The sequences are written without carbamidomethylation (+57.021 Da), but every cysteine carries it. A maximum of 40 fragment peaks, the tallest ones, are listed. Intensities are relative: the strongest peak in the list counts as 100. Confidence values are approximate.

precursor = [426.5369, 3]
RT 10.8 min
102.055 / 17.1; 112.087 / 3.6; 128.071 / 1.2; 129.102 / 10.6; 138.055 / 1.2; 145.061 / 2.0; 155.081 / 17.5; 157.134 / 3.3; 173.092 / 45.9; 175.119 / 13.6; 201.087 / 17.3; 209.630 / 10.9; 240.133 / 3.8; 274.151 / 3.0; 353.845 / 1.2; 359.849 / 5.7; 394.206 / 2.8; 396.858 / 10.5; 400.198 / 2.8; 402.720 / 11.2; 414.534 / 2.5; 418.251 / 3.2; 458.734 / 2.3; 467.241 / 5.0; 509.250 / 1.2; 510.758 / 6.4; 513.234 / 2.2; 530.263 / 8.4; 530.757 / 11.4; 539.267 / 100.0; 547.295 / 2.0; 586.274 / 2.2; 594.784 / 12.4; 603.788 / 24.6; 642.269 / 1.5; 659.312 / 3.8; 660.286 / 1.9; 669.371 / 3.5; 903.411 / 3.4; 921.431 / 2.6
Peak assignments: 102.06 immonium E; 112.09 immonium R-NH3; 145.06 internal-GS; 173.09 a2; 175.12 y1; 201.09 b2; 209.63 y3^2; 274.15 y4^2; 359.85 y9^3; 394.21 y6-NH3^2; 402.72 y6^2; 418.25 y3; 467.24 y7^2; 510.76 y8^2; 530.26 y4-NH3; 530.76 y9-NH3^2; 539.27 y9^2; 547.30 y4; 594.78 y10-H2O^2; 603.79 y10^2; 659.31 y5-NH3
Proposed sequence: AEGSEKEESRR
Match confidence: 90%
PTMs: none
Calculated monoisotopic mass: 1276.6008 Da
Matched intensity: 80%
Source protein: Leucine-rich repeat-containing protein 47 (LRRC47, Q8N1G4)
Organism: Homo sapiens
Residues the ladder does not order: K6-E7, S9-R10

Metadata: Sample source (organism): Homo sapiens. Sample conditions: material: cell line; strain: PEO4. The protease here was trypsin. Spectra were acquired by HCD fragmentation.